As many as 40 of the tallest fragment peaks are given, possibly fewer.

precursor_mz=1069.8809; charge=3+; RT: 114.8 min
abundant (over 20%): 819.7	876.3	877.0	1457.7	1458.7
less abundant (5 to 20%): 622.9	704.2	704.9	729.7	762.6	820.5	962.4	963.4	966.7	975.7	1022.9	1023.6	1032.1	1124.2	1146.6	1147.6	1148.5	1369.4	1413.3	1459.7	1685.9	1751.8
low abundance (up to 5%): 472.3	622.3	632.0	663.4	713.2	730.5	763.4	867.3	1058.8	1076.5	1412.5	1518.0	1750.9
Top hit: (tmt)-AD(-h2o)HQPLTEASYVNLPTIALC(cam)NTDSPLR (unlikely, 30%)
Fragment annotation: 472.3 y4; 663.4 b4; 713.2 b11 2+; 729.7 y13 2+; 762.6 b12 2+; 819.7 b13 2+; 876.3 b14 2+; 962.4 y8; 963.4 y8 iso1; 1146.6 y10; 1147.6 y10 iso1; 1412.5 b24 2+; 1457.7 y13; 1750.9 b14

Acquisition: Taxon: Homo sapiens. Conditions of this sample: fraction: 5. The protease here was trypsin. The measurements used Orbitrap Fusion Lumos as the mass spectrometer and CID for fragmentation. Expect fragment mass errors of up to 0.5 m/z.